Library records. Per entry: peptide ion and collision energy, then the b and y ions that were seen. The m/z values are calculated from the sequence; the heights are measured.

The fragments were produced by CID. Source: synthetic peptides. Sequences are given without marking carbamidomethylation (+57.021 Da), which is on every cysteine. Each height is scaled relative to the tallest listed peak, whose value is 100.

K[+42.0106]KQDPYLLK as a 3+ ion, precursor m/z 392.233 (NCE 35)
<peaks>
317.202 | 100 y5²⁺
271.650 | 72 b4²⁺
373.281 | 58 y3
542.293 | 57 b4
633.397 | 57 y5
320.177 | 30 b5²⁺
536.344 | 27 y4
374.716 | 26 y6²⁺
514.792 | 21 b8²⁺
639.346 | 18 b5
458.250 | 17 b7²⁺
260.197 | 15 y2
214.137 | 13 b3²⁺
427.266 | 13 b3
147.113 | 8 y1
401.708 | 8 b6²⁺
748.424 | 7 y6
299.208 | 3 b2
802.409 | 3 b6
187.144 | 2 y3²⁺
268.676 | 2 y4²⁺
438.745 | 2 y7²⁺
502.792 | 2 y8²⁺
915.493 | 2 b7
</peaks>

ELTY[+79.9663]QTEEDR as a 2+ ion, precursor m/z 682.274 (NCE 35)
<peaks>
561.211 | 100 y8²⁺
649.279 | 44 y5
777.337 | 36 y6
419.188 | 30 y3
548.231 | 25 y4
1020.367 | 22 y7
290.146 | 12 y2
1121.415 | 12 y8
510.687 | 3 y7²⁺
945.360 | 3 b7
587.211 | 2 b4
617.753 | 2 y9²⁺
715.270 | 2 b5
816.318 | 2 b6
1074.403 | 2 b8
1189.430 | 2 b9
243.134 | 1 b2
344.182 | 1 b3
</peaks>

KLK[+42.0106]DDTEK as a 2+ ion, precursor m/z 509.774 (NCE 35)
<peaks>
492.230 | 100 y4
872.436 | 30 b7
642.346 | 22 b5
890.447 | 22 y7
389.185 | 20 y6²⁺
377.203 | 16 y3
445.727 | 16 y7²⁺
372.200 | 13 b6²⁺
527.319 | 13 b4
436.722 | 12 b7²⁺
777.362 | 12 y6
743.393 | 11 b6
276.155 | 9 y2
147.113 | 6 y1
242.186 | 6 b2
607.257 | 6 y5
412.292 | 4 b3
246.619 | 2 y4²⁺
304.132 | 2 y5²⁺
321.676 | 2 b5²⁺
264.163 | 1 b4²⁺
</peaks>

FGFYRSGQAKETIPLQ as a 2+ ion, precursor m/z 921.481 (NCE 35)
<peaks>
1485.749 | 100 b13
848.446 | 27 b15²⁺
357.213 | 22 y3
743.378 | 18 b13²⁺
1014.479 | 15 b9
1142.574 | 14 b10
943.442 | 10 b8
1271.617 | 9 b11
671.330 | 8 b5
791.904 | 8 b14²⁺
847.947 | 7 y15²⁺
815.383 | 6 b7
899.520 | 6 y8
636.312 | 4 b11²⁺
1372.664 | 4 b12
470.297 | 3 y4
758.362 | 3 b6
828.483 | 3 y7
472.225 | 2 b8²⁺
571.345 | 2 y5
686.836 | 2 b12²⁺
745.902 | 2 y13²⁺
819.436 | 2 y14²⁺
664.370 | 1 y12²⁺
1171.632 | 1 y11
</peaks>

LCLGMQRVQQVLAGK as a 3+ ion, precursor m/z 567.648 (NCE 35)
<peaks>
714.411 | 100 y13²⁺
657.869 | 23 y12²⁺
794.427 | 13 y14²⁺
274.122 | 9 b2
387.206 | 3 b3
499.809 | 2 y9²⁺
629.358 | 2 y11²⁺
275.171 | 1 y3
743.441 | 1 y7
</peaks>

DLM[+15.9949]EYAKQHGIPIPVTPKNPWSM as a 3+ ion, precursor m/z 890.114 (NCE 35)
<peaks>
1156.582 | 100 y10
756.879 | 67 b13²⁺
1366.719 | 42 y12
651.811 | 41 b11²⁺
1302.615 | 41 b11
859.413 | 29 y7
578.795 | 21 y10²⁺
595.269 | 19 b10²⁺
960.461 | 19 y8
635.337 | 16 y11²⁺
700.337 | 15 b12²⁺
668.260 | 10 b5
683.863 | 9 y12²⁺
739.297 | 9 b6
905.464 | 9 b16²⁺
1075.059 | 9 b19²⁺
505.196 | 8 b4
520.222 | 7 y4
805.406 | 7 b14²⁺
854.940 | 7 b15²⁺
1082.572 | 7 y19²⁺
1216.625 | 7 b21²⁺
1512.752 | 7 b13
740.405 | 6 y13²⁺
1001.041 | 6 y18²⁺
376.154 | 5 b3
566.758 | 5 b9²⁺
837.445 | 5 y15²⁺
965.522 | 5 y17²⁺
1018.038 | 5 b18²⁺
1132.509 | 5 b9
1147.094 | 5 y20²⁺
634.265 | 4 y5
1059.529 | 4 y9
1269.666 | 4 y11
995.450 | 3 b8
1220.611 | 3 y21²⁺
423.170 | 2 y3
762.360 | 2 y6
768.916 | 2 y14²⁺
867.392 | 2 b7
1123.586 | 2 b20²⁺
1189.531 | 2 b10
1260.141 | 2 b22²⁺
381.684 | 1 y6²⁺
480.734 | 1 y8²⁺
1536.824 | 1 y14
</peaks>

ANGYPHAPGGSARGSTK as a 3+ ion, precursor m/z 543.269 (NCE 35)
<peaks>
611.818 | 100 y13²⁺
721.860 | 34 y15²⁺
494.762 | 13 y11²⁺
459.244 | 11 y10²⁺
406.172 | 8 b4
563.292 | 8 y12²⁺
917.480 | 8 y10
741.348 | 7 b16²⁺
243.109 | 5 b3
693.350 | 4 y14²⁺
711.321 | 4 b7
186.087 | 3 b2
778.882 | 3 y16²⁺
988.517 | 3 y11
335.193 | 2 y3
503.225 | 2 b5
505.228 | 2 b11²⁺
548.315 | 2 y5
640.284 | 2 b6
706.384 | 2 y7
410.717 | 1 y9²⁺
619.352 | 1 y6
690.824 | 1 b15²⁺
</peaks>

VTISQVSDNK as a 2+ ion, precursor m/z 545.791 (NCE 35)
<peaks>
777.374 | 100 y7
890.458 | 97 y8
463.215 | 70 y4
445.733 | 59 y8²⁺
562.283 | 39 y5
628.366 | 31 b6
201.123 | 26 b2
690.342 | 25 y6
529.298 | 22 b5
376.183 | 20 y3
261.156 | 19 y2
830.425 | 15 b8
496.256 | 13 y9²⁺
401.239 | 11 b4
991.505 | 10 y9
715.398 | 7 b7
944.468 | 5 b9
314.207 | 3 b3
</peaks>

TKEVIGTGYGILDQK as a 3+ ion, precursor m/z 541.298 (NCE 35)
<peaks>
503.282 | 100 y4
673.388 | 70 y6
390.198 | 56 y3
526.275 | 51 y10²⁺
616.366 | 48 y5
674.361 | 48 b13²⁺
475.253 | 40 b9²⁺
571.345 | 32 b5
560.306 | 31 b11²⁺
729.414 | 20 b7
836.451 | 19 y7
582.817 | 17 y11²⁺
738.391 | 17 b14²⁺
447.240 | 16 y8²⁺
275.171 | 15 y2
418.729 | 15 y7²⁺
458.261 | 14 b4
337.198 | 11 y6²⁺
893.473 | 11 y8
393.721 | 7 b8²⁺
786.436 | 7 b8
949.499 | 7 b9
1006.520 | 7 b10
308.687 | 6 y5²⁺
230.150 | 5 b2
365.211 | 5 b7²⁺
497.764 | 5 y9²⁺
696.872 | 5 y13²⁺
628.366 | 4 b6
1119.604 | 3 b11
252.145 | 2 y4²⁺
314.687 | 2 b6²⁺
1051.542 | 2 y10
286.176 | 1 b5²⁺
</peaks>